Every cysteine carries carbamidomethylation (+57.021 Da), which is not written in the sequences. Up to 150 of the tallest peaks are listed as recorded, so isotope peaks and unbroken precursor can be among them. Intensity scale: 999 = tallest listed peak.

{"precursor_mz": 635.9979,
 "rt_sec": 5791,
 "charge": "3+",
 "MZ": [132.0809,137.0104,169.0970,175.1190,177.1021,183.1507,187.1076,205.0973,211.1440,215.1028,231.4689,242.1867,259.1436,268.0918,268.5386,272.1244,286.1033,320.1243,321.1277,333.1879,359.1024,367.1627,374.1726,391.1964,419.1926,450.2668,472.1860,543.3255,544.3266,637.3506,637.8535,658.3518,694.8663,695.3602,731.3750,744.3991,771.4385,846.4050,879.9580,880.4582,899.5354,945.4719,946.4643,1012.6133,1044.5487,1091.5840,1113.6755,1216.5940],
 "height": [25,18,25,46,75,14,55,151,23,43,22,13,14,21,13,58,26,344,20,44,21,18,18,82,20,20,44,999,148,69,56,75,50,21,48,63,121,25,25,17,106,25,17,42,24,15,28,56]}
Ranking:
  FGDVVDCTLKLDPITGR (almost certain)
Molecular formula: C83H136N22O27S
Monoisotopic mass: 1904.9666 Da
Precursor mass error: +2.8 ppm
Share of listed intensity explained: 80%
Order not fixed by the main ion series: D6-T8, P13-I14, T15-G16
Peak assignments: y1 (175.1190) | a2 (177.1021) | internal PI-CO (183.1507) | internal DV-CO (187.1076) | b2 (205.0973) | internal PI (211.1440) | internal DV (215.1028) | internal LK (242.1867) | internal GDV (272.1244) | b3 (320.1243) | b3 iso1 (321.1277) | y3 (333.1879) | a4 (391.1964) | b4 (419.1926) | y8++ (450.2668) | y5 (543.3255) | y5 iso1 (544.3266) | y6 (658.3518) | y12++ (694.8663) | y13++ (744.3991) | y7 (771.4385) | y16++ (879.9580) | y16++ iso1 (880.4582) | y8 (899.5354) | y9 (1012.6133)

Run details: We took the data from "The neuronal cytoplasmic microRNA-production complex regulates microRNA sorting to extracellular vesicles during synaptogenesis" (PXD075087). The sample was prepared from Rattus norvegicus. Experimental condition: material: primary embryonic neurons; time: 7 days in vitro; treatment: TRBP antibody immunoprecipitation. Protease used: trypsin. The spectra were recorded on Q Exactive Plus.